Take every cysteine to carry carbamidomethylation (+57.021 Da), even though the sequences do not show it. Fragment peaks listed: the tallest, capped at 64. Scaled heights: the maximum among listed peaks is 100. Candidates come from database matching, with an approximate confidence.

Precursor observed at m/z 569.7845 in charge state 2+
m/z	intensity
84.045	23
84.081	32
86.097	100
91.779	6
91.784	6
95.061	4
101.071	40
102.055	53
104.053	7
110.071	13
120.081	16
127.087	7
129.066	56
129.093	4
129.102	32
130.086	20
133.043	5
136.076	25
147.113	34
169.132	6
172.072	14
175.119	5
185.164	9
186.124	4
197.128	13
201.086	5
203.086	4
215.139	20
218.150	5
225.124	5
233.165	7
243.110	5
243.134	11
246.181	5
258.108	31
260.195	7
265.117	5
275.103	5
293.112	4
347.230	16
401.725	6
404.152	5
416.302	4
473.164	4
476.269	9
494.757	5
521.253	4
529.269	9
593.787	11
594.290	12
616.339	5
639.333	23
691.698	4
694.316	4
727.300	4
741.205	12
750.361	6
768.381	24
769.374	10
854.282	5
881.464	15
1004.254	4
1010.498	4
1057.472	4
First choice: GAELEYESLK (almost certain, 99%)
Elemental formula: C50H79N11O19 | Calculated monoisotopic mass: 1137.5554 Da | Intensity explained: 70% | Bond coverage: 8 of 9 | Protein: Unconventional myosin-Va (Myo5a, Q99104) | Position in protein: 1198-1207 | Taxon: Mus musculus | Observed mass: 1137.554 Da | Residues the ladder does not order: G1-A2
Marked peaks:
84.045	23	imm E-H2O
84.081	32	imm K-NH3
86.097	100	imm L/I
91.779	6	?
91.784	6	?
95.061	4	?
101.071	40	a2
102.055	53	imm E
104.053	7	?
110.071	13	?
120.081	16	?
127.087	7	?
129.066	56	b2
129.093	4	?
129.102	32	y1-H2O
130.086	20	y1-NH3
133.043	5	?
136.076	25	imm Y
147.113	34	y1
169.132	6	?
172.072	14	?
175.119	5	?
185.164	9	?
186.124	4	?
197.128	13	?
201.086	5	int. AE
203.086	4	?
215.139	20	int. EL-CO
218.150	5	?
225.124	5	int. EL-H2O
233.165	7	?
243.110	5	?
243.134	11	int. EL
246.181	5	?
258.108	31	b3
260.195	7	y2
265.117	5	int. EY-CO
275.103	5	int. EY-H2O
293.112	4	int. EY
347.230	16	y3
401.725	6	?
404.152	5	?
416.302	4	?
473.164	4	?
476.269	9	y4
494.757	5	?
521.253	4	?
529.269	9	?
593.787	11	?
594.290	12	?
616.339	5	?
639.333	23	y5
691.698	4	?
694.316	4	?
727.300	4	?
741.205	12	?
750.361	6	y6-H2O
768.381	24	y6
769.374	10	?
854.282	5	?
881.464	15	y7
1004.254	4	?
1010.498	4	y8
1057.472	4	?

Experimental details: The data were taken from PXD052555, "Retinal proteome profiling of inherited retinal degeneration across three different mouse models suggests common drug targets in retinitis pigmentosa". Organism(s): Mus musculus. The sample: material: retina; genotype: Pde6b rd10 homozygous; health: retinitis pigmentosa model; time: postnatal day 38; setting: dark rearing to postnatal day 28, then cyclic light rearing for 9 days; sex: female. Proteins were subjected to digestion with trypsin. Which instrument and fragmentation? Q Exactive and HCD.